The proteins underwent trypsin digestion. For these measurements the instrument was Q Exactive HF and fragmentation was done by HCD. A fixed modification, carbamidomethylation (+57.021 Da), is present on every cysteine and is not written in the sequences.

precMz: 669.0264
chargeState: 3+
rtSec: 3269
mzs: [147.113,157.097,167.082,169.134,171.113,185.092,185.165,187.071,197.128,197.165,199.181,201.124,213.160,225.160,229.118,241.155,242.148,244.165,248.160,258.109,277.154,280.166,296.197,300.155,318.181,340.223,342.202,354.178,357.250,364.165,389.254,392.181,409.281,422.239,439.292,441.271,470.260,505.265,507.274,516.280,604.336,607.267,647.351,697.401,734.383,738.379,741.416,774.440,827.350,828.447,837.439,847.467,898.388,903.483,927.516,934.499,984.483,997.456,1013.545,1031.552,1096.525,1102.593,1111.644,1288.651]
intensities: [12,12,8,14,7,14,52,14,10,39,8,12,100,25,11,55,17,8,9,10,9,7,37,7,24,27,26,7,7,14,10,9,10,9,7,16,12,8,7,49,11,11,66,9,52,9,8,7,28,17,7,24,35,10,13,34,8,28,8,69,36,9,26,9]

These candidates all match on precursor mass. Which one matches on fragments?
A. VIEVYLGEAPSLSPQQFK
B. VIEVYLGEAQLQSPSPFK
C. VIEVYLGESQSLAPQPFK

VIEVYLGEAPSLSPQQFK, choice A. The counts of b and y ions that match are 16 for A, 11 for B and 9 for C.

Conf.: high
What each peak is:
y1+ 147.11
internal PS-CO 157.10
internal PS-H2O 167.08
internal LG 171.11
internal PS 185.09
a2+ 185.17
internal GE 187.07
internal SL 201.12
b2+ 213.16
internal EV 229.12
internal GEA 258.11
y2-NH3+ 277.15
internal LGE 300.16
b3+ 342.20
internal PQQ 354.18
internal EVY 392.18
y3+ 422.24
b4+ 441.27
internal IEVY 505.27
y9-H2O++ 507.27
y9++ 516.28
b5+ 604.34
y5+ 647.35
y6+ 734.38
b7+ 774.44
y7+ 847.47
b8+ 903.48
y8+ 934.50
y9-H2O+ 1013.55
y9+ 1031.55
y10+ 1102.59
y12+ 1288.65